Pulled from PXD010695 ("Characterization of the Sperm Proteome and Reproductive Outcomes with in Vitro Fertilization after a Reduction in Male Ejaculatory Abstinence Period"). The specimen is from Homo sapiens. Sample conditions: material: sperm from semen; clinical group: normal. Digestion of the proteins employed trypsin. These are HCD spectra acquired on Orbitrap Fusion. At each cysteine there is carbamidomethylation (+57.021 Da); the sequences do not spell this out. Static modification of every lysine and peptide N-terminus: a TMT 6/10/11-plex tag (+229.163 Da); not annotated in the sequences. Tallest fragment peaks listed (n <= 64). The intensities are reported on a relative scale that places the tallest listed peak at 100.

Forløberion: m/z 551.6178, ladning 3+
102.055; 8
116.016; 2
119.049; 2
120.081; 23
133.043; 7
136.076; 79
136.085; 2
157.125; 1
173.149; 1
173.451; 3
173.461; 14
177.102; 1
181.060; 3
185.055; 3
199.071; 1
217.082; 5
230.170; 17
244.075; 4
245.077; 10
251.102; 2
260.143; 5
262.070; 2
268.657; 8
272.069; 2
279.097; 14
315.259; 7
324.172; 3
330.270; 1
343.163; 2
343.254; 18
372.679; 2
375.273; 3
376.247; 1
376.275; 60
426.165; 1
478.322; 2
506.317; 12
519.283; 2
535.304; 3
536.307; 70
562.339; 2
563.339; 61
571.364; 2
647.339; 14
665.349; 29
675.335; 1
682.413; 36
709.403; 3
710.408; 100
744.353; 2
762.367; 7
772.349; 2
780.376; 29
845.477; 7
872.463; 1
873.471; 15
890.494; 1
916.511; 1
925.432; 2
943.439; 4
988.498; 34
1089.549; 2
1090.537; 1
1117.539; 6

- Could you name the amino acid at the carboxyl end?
  K = lysine.

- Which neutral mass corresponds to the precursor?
  The m/z less the proton mass (1.00728), all multiplied by 3, is 1651.832 Da.

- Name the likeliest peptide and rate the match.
    IYGFYDECK, probability 0.99

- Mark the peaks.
  102.055 (immonium E); 120.081 (immonium F); 133.043 (immonium C(cam)); 136.076 (immonium Y); 217.082 (DE-CO internal); 230.170 (tag ion); 245.077 (DE internal); 251.102 (YD-CO internal); 260.143 (y2-NH3++); 268.657 (y2++); 279.097 (YD internal); 315.259 (a1); 324.172 (y3-H2O++); 343.254 (b1); 376.275 (y1); 426.165 (FYD internal); 478.322 (a2); 506.317 (b2); 519.283 (y2-NH3); 536.307 (y2); 563.339 (b3); 647.339 (y3-H2O); 665.349 (y3); 682.413 (a4); 710.408 (b4); 762.367 (y4-H2O); 780.376 (y4); 845.477 (a5); 873.471 (b5); 925.432 (y5-H2O); 943.439 (y5); 988.498 (b6); 1089.549 (a7); 1117.539 (b7)

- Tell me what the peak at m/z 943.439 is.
  m/z 943.439 is identified as y5, representing the last 5 residues (YDECK), charge 1+.

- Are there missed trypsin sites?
  None.

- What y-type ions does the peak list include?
  y1, y2, y3, y4 and y5.